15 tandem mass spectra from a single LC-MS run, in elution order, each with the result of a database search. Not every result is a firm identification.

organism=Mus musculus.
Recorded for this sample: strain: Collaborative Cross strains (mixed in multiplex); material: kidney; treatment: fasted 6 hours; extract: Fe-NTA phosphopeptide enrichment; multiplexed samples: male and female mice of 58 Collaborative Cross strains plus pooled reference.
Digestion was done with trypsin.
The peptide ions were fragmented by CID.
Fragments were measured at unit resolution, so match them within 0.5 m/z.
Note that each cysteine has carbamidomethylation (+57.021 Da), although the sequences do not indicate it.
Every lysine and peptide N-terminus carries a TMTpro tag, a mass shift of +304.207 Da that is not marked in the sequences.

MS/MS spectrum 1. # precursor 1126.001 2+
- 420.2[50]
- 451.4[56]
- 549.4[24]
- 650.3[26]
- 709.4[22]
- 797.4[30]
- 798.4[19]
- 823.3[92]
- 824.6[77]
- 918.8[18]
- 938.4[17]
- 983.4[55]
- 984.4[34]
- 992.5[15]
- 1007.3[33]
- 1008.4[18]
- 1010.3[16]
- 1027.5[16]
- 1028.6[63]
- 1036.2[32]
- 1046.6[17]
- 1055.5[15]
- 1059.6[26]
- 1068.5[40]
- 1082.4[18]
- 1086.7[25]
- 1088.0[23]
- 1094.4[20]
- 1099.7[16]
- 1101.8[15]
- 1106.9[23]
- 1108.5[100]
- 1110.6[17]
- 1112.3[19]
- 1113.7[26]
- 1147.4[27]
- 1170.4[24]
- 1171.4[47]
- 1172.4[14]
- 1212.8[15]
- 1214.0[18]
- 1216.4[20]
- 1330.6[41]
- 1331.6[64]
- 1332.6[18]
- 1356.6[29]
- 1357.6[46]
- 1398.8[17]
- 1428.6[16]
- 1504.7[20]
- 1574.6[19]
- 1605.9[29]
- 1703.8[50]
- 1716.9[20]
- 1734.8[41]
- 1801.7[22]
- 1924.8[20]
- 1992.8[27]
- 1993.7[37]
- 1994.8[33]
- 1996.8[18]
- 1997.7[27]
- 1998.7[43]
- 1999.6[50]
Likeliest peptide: DETFGEYS[+79.9663]DNEEK
Estimated probability: 0.99
Lower-ranked matches: none
Modifications: phosphorylation on S8
Chemical formula: C81[13C]14H142N17[15N]4O39P
Calculated mass: 2249.9862 Da
Labelled peaks:
- 420.2: b1
- 451.4: y1
- 549.4: b2
- 650.3: b3
- 709.4: y3
- 797.4: b4
- 798.4: b4 iso1
- 823.3: y4
- 938.4: y5
- 983.4: b6
- 984.4: b6 iso1
- 1007.3: y6-H3PO4
- 1008.4: y6-H3PO4 iso1
- 1170.4: y7-H3PO4
- 1330.6: b9-H3PO4
- 1356.6: y9-H3PO4
- 1428.6: b9

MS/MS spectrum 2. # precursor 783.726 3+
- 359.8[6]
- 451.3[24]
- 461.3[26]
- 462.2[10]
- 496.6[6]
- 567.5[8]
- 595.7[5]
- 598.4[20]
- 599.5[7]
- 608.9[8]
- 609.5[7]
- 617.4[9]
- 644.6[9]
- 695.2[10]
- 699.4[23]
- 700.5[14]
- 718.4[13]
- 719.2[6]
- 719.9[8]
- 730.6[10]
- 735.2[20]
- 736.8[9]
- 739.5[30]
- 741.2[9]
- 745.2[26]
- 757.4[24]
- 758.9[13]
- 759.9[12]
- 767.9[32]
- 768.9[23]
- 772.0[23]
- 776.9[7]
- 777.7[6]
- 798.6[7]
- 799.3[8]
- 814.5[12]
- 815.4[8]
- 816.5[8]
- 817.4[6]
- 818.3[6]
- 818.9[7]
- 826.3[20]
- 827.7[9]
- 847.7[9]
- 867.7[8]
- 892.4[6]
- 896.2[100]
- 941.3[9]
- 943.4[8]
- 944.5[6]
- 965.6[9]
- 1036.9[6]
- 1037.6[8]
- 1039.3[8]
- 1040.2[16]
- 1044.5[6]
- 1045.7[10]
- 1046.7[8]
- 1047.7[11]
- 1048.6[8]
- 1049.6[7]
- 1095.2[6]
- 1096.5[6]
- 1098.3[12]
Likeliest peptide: RSST[+79.9663]PGYTATEDTFK
Estimated probability: 0.35
Lower-ranked matches: RS[+79.9663]STPGYTATEDTFK, probability 0.30; RSS[+79.9663]TPGYTATEDTFK, probability 0.25; RSSTPGY[+79.9663]TATEDTFK, probability 0.05
Labelled peaks (first sequence):
- 359.8: b4-H3PO4++
- 451.3: y1
- 461.3: b1
- 462.2: b1 iso1
- 567.5: b7++
- 598.4: y2
- 599.5: y2 iso1
- 608.9: y8++ or b8-H2O++
- 617.4: b3-H2O
- 699.4: y3
- 718.4: b4-H3PO4
- 719.9: b11-H3PO4++
- 767.9: y11++
- 776.9: b12-H3PO4++
- 799.3: b4-NH3
- 814.5: y4
- 816.5: b4
- 826.3: b12++
- 892.4: y13-H2O++
- 896.2: y14-H3PO4++
- 943.4: y5
- 1044.5: y6

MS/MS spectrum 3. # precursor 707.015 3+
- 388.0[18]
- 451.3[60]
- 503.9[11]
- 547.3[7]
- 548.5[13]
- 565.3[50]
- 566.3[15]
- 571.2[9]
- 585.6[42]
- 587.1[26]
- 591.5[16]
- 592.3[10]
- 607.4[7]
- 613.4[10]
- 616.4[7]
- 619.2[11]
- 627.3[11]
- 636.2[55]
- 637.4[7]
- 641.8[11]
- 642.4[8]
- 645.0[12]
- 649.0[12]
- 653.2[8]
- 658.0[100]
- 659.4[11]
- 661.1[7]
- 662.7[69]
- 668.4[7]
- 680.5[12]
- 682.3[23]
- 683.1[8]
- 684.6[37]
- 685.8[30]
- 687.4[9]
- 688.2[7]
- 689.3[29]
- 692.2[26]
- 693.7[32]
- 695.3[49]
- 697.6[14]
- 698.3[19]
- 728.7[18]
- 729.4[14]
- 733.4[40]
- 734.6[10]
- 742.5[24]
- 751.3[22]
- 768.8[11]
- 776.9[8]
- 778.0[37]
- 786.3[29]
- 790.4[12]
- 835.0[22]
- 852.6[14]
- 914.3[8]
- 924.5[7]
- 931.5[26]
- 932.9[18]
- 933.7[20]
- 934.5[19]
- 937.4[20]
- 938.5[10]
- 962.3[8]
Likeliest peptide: TGQAAGFS[+79.9663]YTDANK
Estimated probability: 0.98
Lower-ranked matches: none
Modifications: phosphorylation on S8
Chemical formula: C77[13C]14H142N19[15N]4O32P
Calculated mass: 2118.0280 Da
Labelled peaks:
- 451.3: y1
- 503.9: b8-H3PO4++
- 547.3: y2-H2O
- 565.3: y2
- 566.3: y2 iso1
- 585.6: b9-H3PO4++
- 616.4: y8-H3PO4++
- 636.2: y3 or b10-H3PO4++
- 684.6: b10++
- 693.7: y9++
- 733.4: b5
- 742.5: b11++
- 751.3: y4
- 778.0: b12++
- 790.4: b6
- 835.0: b13++
- 937.4: b7
- 938.5: b7 iso1

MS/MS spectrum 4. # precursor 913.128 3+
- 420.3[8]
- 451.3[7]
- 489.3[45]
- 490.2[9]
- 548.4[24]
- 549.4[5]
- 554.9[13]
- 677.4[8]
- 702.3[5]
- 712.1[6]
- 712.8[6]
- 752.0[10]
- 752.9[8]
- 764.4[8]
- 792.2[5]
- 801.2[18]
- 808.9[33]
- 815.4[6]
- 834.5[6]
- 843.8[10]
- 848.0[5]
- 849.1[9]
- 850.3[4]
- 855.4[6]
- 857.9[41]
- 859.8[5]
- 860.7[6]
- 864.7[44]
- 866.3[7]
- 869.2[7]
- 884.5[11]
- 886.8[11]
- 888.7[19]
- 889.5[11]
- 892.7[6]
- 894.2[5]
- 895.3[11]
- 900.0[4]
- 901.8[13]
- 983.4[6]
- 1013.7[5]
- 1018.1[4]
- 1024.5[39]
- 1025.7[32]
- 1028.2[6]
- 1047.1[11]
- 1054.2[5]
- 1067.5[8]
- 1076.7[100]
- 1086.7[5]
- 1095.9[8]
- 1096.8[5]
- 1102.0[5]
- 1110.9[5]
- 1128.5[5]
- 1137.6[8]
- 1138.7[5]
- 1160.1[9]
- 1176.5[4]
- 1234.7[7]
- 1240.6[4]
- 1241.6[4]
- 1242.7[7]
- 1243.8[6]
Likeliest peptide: DS[+79.9663]PPPEGLGTHQLPYSEPK
Estimated probability: 0.65
Lower-ranked matches: DSPPPEGLGT[+79.9663]HQLPYSEPK, probability 0.30
Labelled peaks (first sequence):
- 420.3: b1
- 451.3: y1
- 489.3: b2-H3PO4
- 490.2: b2-H3PO4 iso1
- 548.4: y2
- 549.4: y2 iso1
- 677.4: y3
- 752.0: b12-H3PO4++
- 764.4: y4
- 801.2: b12++
- 808.9: b13-H3PO4++
- 857.9: b13++
- 866.3: y13++
- 1024.5: y6
- 1095.9: b17++
- 1137.6: y7
- 1138.7: y7 iso1
- 1234.7: b9

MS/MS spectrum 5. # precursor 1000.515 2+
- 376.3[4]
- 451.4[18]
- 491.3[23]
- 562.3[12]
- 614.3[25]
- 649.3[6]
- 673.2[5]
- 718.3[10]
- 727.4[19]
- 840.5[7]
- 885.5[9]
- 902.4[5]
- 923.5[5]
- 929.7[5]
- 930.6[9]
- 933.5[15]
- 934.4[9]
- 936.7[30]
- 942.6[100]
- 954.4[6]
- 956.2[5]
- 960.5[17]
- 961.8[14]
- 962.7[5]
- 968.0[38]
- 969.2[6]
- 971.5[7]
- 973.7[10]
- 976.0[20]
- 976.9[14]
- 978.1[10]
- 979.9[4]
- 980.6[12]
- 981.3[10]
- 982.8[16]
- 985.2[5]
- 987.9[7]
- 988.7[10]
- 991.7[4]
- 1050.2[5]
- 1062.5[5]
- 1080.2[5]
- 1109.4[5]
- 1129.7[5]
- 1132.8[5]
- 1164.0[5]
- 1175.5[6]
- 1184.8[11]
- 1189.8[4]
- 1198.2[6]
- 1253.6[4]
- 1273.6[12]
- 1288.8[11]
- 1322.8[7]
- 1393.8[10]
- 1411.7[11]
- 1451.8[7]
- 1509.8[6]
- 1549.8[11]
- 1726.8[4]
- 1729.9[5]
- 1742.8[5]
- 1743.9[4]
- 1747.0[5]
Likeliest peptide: ADASS[+79.9663]TENILYK
Estimated probability: 0.85
Lower-ranked matches: ADASST[+79.9663]ENILYK, probability 0.10
Modifications: phosphorylation on S5
Chemical formula: C72[13C]14H141N16[15N]4O31P
Calculated mass: 1999.0160 Da
Labelled peaks (first sequence):
- 376.3: b1
- 451.4: y1
- 491.3: b2
- 562.3: b3
- 614.3: y2
- 649.3: b4
- 718.3: b5-H3PO4
- 727.4: y3
- 840.5: y4
- 991.7: precursor-H2O++
- 1062.5: b8-H3PO4
- 1175.5: b9-H3PO4
- 1184.8: y7
- 1253.6: y8-H3PO4
- 1273.6: b9
- 1288.8: b10-H3PO4
- 1411.7: y10-H3PO4
- 1451.8: b11-H3PO4
- 1509.8: y10
- 1549.8: b11

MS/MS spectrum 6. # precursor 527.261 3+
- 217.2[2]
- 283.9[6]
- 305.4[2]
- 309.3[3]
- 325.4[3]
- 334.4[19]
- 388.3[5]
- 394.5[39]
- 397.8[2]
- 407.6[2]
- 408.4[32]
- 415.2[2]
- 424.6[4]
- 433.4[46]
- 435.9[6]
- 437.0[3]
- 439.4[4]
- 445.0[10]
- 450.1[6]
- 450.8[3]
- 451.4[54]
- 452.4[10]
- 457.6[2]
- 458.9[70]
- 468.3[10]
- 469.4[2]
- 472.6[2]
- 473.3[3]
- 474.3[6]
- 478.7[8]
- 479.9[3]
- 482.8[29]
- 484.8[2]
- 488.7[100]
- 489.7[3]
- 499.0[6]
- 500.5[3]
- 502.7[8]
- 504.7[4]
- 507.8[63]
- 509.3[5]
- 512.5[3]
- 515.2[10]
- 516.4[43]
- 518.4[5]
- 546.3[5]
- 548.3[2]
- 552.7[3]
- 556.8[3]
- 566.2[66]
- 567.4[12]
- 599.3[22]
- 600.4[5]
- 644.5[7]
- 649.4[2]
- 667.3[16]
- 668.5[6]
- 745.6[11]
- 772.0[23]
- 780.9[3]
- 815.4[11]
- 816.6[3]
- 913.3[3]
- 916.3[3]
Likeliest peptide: YMS[+79.9663]FTDK
Estimated probability: 0.95
Lower-ranked matches: none
Modifications: phosphorylation on S3
Chemical formula: C56[13C]14H109N10[15N]4O22PS
Calculated mass: 1578.7650 Da
Labelled peaks:
- 334.4: y3++
- 451.4: y1
- 452.4: y1 iso1
- 458.9: b5-H3PO4++
- 468.3: b1
- 469.4: b1 iso1
- 507.8: b5++
- 516.4: b6-H3PO4++
- 566.2: y2
- 567.4: y2 iso1
- 599.3: b2
- 600.4: b2 iso1
- 667.3: y3
- 668.5: y3 iso1
- 815.4: b4-H3PO4
- 816.6: b4-H3PO4 iso1
- 913.3: b4
- 916.3: b5-H3PO4

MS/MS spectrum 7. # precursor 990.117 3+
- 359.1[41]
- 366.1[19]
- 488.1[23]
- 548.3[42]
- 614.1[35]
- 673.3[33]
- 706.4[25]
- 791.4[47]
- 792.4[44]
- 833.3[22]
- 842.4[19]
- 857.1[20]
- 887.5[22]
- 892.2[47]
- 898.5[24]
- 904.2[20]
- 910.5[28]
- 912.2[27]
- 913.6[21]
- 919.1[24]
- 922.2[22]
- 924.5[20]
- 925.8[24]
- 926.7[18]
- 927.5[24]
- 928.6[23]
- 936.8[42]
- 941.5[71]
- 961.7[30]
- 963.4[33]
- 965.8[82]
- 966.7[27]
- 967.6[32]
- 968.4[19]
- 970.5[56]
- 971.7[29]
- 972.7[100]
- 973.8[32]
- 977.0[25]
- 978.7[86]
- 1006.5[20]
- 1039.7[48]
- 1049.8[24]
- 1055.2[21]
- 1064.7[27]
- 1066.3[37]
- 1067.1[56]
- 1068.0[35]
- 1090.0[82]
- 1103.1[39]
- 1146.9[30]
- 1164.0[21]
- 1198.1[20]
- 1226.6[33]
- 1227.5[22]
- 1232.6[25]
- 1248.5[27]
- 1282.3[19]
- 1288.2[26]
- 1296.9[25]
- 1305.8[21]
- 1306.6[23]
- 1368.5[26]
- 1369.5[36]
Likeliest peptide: SS[+79.9663]DPALTGLSTSVSDNNFSSEEPSR
Estimated probability: 0.60
Lower-ranked matches: S[+79.9663]SDPALTGLSTSVSDNNFSSEEPSR, probability 0.15; something else, probability 0.25
Labelled peaks (first sequence):
- 359.1: y3
- 488.1: y4
- 673.3: b4-H3PO4
- 791.4: y7
- 842.4: b5
- 1226.6: b9
- 1227.5: b9 iso1
- 1305.8: b22++
- 1368.5: y12

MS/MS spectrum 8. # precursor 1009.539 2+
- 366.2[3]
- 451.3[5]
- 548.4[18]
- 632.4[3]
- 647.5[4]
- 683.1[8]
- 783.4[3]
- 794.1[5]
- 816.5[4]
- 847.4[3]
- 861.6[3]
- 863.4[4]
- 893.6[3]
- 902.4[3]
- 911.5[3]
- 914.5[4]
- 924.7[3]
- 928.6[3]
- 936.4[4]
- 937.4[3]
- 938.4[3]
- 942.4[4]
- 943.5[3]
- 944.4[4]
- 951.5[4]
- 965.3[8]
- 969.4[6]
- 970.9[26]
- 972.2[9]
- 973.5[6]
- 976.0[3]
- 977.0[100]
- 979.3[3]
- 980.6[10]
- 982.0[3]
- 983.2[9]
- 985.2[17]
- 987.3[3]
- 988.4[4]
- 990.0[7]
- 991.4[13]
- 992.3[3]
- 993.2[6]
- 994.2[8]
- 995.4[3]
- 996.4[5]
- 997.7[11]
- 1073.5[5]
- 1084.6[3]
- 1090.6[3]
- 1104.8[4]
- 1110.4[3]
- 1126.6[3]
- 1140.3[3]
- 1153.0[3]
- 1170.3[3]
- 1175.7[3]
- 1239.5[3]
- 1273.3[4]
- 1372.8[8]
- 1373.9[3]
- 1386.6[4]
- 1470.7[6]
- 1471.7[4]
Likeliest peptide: LVDS[+79.9663]DGSLAEVPK
Estimated probability: 0.90
Lower-ranked matches: none
Modifications: phosphorylation on S4
Chemical formula: C73[13C]14H147N16[15N]4O31P
Calculated mass: 2017.0630 Da
Labelled peaks:
- 451.3: y1
- 548.4: y2
- 632.4: b3
- 647.5: y3
- 816.5: b5-H3PO4
- 847.4: y5
- 914.5: b5
- 1073.5: b8-H3PO4
- 1104.8: y8
- 1372.8: b11-H3PO4
- 1373.9: b11-H3PO4 iso1
- 1386.6: y10
- 1470.7: b11
- 1471.7: b11 iso1

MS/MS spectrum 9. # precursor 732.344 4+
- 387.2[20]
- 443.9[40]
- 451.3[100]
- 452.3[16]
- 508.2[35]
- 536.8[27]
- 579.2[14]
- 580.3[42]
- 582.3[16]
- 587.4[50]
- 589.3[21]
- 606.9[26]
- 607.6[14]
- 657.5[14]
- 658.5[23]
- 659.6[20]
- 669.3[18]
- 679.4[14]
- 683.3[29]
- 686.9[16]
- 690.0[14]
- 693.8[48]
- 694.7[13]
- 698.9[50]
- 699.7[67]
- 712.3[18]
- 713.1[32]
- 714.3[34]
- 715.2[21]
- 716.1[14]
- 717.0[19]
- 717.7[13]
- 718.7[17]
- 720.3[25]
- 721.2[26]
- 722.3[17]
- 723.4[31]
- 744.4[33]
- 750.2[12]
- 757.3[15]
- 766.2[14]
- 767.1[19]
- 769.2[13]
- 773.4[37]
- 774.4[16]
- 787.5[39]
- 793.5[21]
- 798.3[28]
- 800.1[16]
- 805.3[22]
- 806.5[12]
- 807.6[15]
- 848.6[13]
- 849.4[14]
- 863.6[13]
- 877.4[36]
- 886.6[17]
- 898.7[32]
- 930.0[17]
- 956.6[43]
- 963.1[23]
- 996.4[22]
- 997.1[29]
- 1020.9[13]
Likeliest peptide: NGILAIEGTGSDVDDDMS[+79.9663]GDEK
Estimated probability: 0.55
Lower-ranked matches: NGILAIEGTGS[+79.9663]DVDDDMSGDEK, probability 0.25; NGILAIEGT[+79.9663]GSDVDDDMSGDEK, probability 0.05
Labelled peaks (first sequence):
- 451.3: y1
- 452.3: y1 iso1
- 580.3: y2
- 589.3: b3
- 717.0: b12++
- 773.4: b5
- 774.4: b5 iso1
- 805.3: y11++
- 877.4: y13++
- 886.6: b6
- 956.6: y15++
- 1020.9: y16++

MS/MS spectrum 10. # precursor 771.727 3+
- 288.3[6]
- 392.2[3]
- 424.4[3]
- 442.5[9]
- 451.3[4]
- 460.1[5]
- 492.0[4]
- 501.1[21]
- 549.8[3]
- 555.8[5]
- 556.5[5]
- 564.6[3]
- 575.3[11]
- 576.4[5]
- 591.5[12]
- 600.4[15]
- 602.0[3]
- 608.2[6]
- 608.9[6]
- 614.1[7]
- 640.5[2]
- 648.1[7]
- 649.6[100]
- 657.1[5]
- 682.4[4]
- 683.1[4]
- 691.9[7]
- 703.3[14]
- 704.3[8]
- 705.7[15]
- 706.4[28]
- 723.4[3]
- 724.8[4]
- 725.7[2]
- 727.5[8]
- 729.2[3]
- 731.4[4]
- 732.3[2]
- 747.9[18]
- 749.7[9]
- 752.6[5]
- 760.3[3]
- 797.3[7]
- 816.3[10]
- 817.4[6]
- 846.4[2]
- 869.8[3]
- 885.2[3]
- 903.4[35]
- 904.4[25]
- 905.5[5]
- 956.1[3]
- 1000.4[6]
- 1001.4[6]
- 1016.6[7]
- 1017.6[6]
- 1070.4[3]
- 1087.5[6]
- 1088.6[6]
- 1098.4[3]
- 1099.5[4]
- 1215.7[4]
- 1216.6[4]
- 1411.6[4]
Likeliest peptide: SPLETS[+79.9663]VQAISLQDGDLR
Estimated probability: 0.45
Lower-ranked matches: SPLET[+79.9663]SVQAISLQDGDLR, probability 0.40; S[+79.9663]PLETSVQAISLQDGDLR, probability 0.15
Labelled peaks (first sequence):
- 392.2: b1
- 460.1: y4
- 575.3: y5
- 576.4: y5 iso1
- 600.4: b9-H3PO4++
- 608.2: y11++
- 649.6: b9++
- 703.3: y6
- 704.3: y6 iso1
- 705.7: b10++
- 731.4: b4
- 749.7: b11++
- 816.3: y7
- 817.4: y7 iso1
- 903.4: y8
- 904.4: y8 iso1
- 1000.4: b7-H3PO4
- 1016.6: y9
- 1087.5: y10
- 1098.4: b7
- 1215.7: y11

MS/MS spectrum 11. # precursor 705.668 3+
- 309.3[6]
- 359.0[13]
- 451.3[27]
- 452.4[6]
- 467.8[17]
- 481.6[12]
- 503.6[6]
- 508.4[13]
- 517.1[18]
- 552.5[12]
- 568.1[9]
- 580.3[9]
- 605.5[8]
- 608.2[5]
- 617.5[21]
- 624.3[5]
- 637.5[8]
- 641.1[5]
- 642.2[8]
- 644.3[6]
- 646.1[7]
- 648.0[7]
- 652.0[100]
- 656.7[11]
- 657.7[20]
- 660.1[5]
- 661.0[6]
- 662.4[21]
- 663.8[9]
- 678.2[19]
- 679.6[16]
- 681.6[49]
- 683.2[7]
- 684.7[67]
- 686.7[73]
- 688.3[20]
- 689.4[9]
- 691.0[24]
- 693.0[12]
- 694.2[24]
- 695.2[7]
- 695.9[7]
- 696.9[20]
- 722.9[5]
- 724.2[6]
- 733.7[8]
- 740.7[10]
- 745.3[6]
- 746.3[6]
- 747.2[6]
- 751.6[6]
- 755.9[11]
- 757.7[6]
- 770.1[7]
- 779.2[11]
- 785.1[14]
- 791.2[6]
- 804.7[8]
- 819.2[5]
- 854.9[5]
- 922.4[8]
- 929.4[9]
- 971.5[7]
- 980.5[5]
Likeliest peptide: RSS[+79.9663]VFAAEIM[+15.9949]DAFDR
Estimated probability: 0.60
Lower-ranked matches: RS[+79.9663]SVFAAEIM[+15.9949]DAFDR, probability 0.40
Labelled peaks (first sequence):
- 309.3: b3-H3PO4++
- 359.0: b4-H3PO4++
- 467.8: b6-H3PO4++
- 481.6: b5++
- 503.6: b7-H3PO4++
- 508.4: y4
- 517.1: b6++
- 552.5: b7++
- 568.1: b8-H3PO4++
- 624.3: b9-H3PO4++
- 791.2: b12-H3PO4++

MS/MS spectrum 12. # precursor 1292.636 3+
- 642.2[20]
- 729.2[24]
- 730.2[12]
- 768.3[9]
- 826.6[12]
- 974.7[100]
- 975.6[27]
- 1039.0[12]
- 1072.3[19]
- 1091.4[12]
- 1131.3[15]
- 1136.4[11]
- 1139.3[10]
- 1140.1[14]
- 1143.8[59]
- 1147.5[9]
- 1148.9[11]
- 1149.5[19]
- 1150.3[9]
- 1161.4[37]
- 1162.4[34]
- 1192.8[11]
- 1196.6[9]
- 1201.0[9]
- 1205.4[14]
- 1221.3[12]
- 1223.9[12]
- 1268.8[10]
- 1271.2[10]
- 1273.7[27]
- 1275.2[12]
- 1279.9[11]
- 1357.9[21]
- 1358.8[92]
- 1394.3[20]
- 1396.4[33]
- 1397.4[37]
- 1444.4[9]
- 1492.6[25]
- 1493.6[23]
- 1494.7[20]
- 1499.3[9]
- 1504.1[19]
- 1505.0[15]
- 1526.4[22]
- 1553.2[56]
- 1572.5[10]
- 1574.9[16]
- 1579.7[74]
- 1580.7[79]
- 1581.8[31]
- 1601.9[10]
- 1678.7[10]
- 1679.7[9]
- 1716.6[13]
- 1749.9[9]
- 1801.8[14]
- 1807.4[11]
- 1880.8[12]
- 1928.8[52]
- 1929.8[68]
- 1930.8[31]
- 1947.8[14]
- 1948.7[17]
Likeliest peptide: SS[+79.9663]PGLYTAPVQDSLQPTAVSPTYSSDISPVSPSR
Estimated probability: 0.70
Lower-ranked matches: S[+79.9663]SPGLYTAPVQDSLQPTAVSPTYSSDISPVSPSR, probability 0.10; SSPGLY[+79.9663]TAPVQDSLQPTAVSPTYSSDISPVSPSR, probability 0.05; something else, probability 0.15
Labelled peaks (first sequence):
- 642.2: y6
- 729.2: y7
- 730.2: y7 iso1
- 974.7: y19++
- 1072.3: b7-H2O
- 1140.1: b19-H2O++
- 1143.8: b20-H3PO4++
- 1149.5: b19++
- 1161.4: b8
- 1162.4: b8 iso1
- 1357.9: y26++
- 1444.4: y28++
- 1492.6: y14
- 1493.6: y14 iso1
- 1579.7: y15
- 1580.7: y15 iso1
- 1678.7: y16
- 1679.7: y16 iso1
- 1749.9: y17
- 1928.8: b15
- 1947.8: y19
- 1948.7: y19 iso1

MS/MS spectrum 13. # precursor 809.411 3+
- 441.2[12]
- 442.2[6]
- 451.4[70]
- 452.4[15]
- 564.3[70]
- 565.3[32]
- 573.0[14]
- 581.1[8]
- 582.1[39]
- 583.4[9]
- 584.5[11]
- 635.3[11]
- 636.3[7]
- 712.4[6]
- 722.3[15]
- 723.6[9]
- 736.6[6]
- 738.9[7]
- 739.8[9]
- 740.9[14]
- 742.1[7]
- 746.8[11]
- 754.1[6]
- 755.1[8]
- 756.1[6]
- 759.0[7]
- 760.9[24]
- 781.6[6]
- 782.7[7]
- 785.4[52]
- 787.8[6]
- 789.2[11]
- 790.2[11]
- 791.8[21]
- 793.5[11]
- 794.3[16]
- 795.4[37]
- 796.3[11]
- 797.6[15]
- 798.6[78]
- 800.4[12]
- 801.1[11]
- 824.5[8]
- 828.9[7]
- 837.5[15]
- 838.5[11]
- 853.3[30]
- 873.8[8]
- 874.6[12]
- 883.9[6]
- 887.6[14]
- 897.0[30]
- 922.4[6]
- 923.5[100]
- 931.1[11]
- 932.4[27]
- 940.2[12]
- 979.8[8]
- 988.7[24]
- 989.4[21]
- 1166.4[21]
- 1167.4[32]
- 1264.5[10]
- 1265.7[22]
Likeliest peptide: VGYEACS[+79.9663]LPDLDSALK
Estimated probability: 0.90
Lower-ranked matches: VGY[+79.9663]EACSLPDLDSALK, probability 0.05
Modifications: phosphorylation on S7
Chemical formula: C91[13C]14H171N20[15N]4O36PS
Calculated mass: 2425.2097 Da
Labelled peaks (first sequence):
- 451.4: y1
- 452.4: y1 iso1
- 564.3: y2
- 565.3: y2 iso1
- 582.1: y8++
- 635.3: y3
- 722.3: y4 or y10++
- 738.9: b10++
- 795.4: b11++
- 824.5: b5
- 837.5: y5 or y12++
- 853.3: b12++
- 988.7: b15++
- 1264.5: b8

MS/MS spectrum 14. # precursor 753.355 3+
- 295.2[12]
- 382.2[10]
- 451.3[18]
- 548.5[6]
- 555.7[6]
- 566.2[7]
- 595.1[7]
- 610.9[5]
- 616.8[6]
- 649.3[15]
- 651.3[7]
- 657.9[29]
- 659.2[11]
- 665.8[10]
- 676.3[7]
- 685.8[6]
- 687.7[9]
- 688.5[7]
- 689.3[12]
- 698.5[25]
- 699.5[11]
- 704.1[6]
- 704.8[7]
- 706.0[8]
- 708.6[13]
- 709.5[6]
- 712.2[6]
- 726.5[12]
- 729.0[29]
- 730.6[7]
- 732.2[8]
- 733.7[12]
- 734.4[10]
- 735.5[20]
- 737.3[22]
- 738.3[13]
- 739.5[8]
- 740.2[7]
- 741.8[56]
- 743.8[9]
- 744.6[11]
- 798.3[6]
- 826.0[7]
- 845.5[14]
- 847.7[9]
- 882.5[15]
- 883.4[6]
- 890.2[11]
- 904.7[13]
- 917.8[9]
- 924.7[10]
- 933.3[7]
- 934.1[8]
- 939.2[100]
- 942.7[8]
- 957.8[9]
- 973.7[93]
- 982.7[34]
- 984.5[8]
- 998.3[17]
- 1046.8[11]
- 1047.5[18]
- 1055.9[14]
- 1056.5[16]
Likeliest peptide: TSS[+79.9663]LDNEGLHPDLLSFE
Estimated probability: 0.50
Lower-ranked matches: TS[+79.9663]SLDNEGLHPDLLSFE, probability 0.40; T[+79.9663]SSLDNEGLHPDLLSFE, probability 0.10
Labelled peaks (first sequence):
- 295.2: y2
- 382.2: y3
- 651.3: b9++
- 685.8: y12++
- 743.8: y13++
- 826.0: b12++
- 882.5: b13++
- 890.2: b14-H3PO4++
- 933.3: b15-H3PO4++
- 939.2: b14++
- 973.7: b15-H2O++
- 982.7: b15++
- 984.5: b6-H2O
- 1055.9: b16++

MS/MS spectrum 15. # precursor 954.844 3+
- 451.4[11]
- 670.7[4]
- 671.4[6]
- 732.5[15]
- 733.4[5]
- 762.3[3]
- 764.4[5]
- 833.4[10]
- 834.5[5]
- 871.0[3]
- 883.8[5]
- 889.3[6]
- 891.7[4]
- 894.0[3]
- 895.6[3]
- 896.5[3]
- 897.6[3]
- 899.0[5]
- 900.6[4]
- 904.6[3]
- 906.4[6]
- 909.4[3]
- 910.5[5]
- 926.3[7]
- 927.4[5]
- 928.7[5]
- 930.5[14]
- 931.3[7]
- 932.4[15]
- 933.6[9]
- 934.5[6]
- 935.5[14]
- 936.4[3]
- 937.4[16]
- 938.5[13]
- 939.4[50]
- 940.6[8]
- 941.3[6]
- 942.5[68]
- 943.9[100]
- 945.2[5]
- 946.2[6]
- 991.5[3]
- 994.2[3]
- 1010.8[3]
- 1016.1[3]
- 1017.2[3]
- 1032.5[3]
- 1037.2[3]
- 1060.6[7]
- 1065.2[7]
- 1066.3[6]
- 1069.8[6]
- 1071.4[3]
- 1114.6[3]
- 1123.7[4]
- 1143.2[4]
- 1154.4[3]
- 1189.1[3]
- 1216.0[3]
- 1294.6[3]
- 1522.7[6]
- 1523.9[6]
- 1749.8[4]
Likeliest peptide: SSIS[+79.9663]TVYVDWPEPALTPAIK
Estimated probability: 0.40
Lower-ranked matches: SS[+79.9663]ISTVYVDWPEPALTPAIK, probability 0.25; SSIST[+79.9663]VYVDWPEPALTPAIK, probability 0.10; S[+79.9663]SISTVYVDWPEPALTPAIK, probability 0.10
Labelled peaks (first sequence):
- 451.4: y1
- 732.5: y4
- 733.4: y4 iso1
- 833.4: y5
- 834.5: y5 iso1
- 871.0: y13++
- 941.3: b6-H2O
- 943.9: y14-H2O++ or y14-NH3++
- 1017.2: b16-H3PO4++
- 1123.7: b8-H3PO4
- 1522.7: b10
- 1523.9: b10 iso1